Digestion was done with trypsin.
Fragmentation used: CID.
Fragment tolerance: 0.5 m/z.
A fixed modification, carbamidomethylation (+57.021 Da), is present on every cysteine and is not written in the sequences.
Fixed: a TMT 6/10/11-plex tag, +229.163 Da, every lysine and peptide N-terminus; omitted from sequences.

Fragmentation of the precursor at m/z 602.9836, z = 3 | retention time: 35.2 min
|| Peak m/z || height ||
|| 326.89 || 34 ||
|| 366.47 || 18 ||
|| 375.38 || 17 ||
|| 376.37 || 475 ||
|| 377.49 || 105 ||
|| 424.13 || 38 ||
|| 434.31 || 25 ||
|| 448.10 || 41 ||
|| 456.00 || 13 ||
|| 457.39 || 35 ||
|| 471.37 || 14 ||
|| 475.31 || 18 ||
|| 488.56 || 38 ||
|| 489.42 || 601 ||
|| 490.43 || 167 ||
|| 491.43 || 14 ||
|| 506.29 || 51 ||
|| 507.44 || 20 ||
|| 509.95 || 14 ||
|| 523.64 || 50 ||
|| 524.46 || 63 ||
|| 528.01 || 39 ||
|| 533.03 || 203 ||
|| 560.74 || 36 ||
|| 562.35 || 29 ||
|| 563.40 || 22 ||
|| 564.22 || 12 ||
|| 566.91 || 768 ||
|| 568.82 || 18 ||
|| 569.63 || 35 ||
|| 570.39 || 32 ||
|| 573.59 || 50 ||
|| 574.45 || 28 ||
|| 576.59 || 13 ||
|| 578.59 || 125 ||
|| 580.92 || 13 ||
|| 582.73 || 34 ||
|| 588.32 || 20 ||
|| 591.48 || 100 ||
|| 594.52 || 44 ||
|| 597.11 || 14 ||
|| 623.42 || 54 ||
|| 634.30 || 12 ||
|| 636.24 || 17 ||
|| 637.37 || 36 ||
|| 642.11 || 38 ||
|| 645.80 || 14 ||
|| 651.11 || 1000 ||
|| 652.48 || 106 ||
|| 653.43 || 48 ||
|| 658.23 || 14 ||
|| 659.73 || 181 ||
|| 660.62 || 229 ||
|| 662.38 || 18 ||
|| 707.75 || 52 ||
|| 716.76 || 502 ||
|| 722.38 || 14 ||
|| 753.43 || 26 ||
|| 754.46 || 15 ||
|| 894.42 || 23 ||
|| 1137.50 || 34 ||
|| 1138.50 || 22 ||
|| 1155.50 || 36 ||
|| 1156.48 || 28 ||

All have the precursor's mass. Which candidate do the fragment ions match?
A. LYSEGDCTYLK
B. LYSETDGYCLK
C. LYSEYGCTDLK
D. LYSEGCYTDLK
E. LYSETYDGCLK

Candidate A. Per candidate, the matched b and y ions number 11 for A, 5 for B, 5 for C, 6 for D and 5 for E.

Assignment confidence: very strong
Ion assignments: 326.89 y3^2, 376.37 y1, 377.49 y1 isotope, 457.39 y5^2, 489.42 y2, 490.43 y2 isotope, 528.01 b7^2, 578.59 b8^2, 651.11 b9-18^2 or y9^2, 652.48 y3, 653.43 y3 isotope, 659.73 b9^2, 716.76 b10^2, 753.43 y4, 754.46 y4 isotope, 894.42 b6, 1137.50 b8-18, 1138.50 b8-18 isotope, 1155.50 b8, 1156.48 b8 isotope